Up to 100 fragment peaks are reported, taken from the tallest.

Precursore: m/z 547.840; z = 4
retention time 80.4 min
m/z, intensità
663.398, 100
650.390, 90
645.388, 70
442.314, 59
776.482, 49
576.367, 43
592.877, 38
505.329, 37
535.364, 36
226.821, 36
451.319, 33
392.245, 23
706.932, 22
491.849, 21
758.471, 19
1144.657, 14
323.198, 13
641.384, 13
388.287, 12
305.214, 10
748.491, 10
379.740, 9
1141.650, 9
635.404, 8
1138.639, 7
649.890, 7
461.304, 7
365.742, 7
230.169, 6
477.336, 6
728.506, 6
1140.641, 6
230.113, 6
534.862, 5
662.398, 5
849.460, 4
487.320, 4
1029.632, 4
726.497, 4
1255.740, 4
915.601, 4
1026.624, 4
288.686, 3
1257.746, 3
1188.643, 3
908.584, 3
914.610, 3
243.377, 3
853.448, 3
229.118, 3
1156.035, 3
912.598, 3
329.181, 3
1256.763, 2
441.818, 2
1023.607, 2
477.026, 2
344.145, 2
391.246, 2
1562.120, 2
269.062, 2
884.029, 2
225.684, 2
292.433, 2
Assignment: (+304.21)-SIASLIDDSVK(+304.21)K(+304.21)
Estimated confidence: very high, 99%
Alternative assignments: none
Modified residues: a TMTpro tag on the N-terminus, a TMTpro tag on K11 and a TMTpro tag on K12
Molecular formula: C79[13C]21H173N17[15N]6O29
Theoretical neutral mass: 2187.3296 Da
Explained intensity: 75%
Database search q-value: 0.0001
Protein: Mcp protein (mcp, Q6MPC5)
Protein positions: 374-385
Neutral mass: 2187.331 Da
Order taken from the database: none
Ions assigned: 451.319 y1; 442.314 y2++; 491.849 y3++; 535.364 y4++; 592.877 y5++; 650.390 y6++; 706.932 y7++; 392.245 b1; 505.329 b2; 576.367 b3; 663.398 b4; 776.482 b5; 641.384 y6-H2O++; 487.320 b2-H2O; 645.388 b4-H2O; 758.471 b5-H2O; 1188.643 b9-H2O; 477.336 a2; 635.404 a4; 748.491 a5; 229.118 int. ID; 344.145 int. IDD; 305.214 tag ion

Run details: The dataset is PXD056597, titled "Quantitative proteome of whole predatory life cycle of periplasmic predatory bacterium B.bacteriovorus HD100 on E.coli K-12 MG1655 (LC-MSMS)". Derived from Bdellovibrio bacteriovorus HD100. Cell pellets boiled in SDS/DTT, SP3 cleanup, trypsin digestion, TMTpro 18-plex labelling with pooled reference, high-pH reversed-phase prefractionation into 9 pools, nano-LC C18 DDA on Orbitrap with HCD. Conditions of this sample: strain: HD100 and K-12 MG1655; material: cell pellet; genotype: wild type; medium: Ca/HEPES buffer. The digestion used trypsin. Mass spectrometer: Orbitrap Fusion Lumos.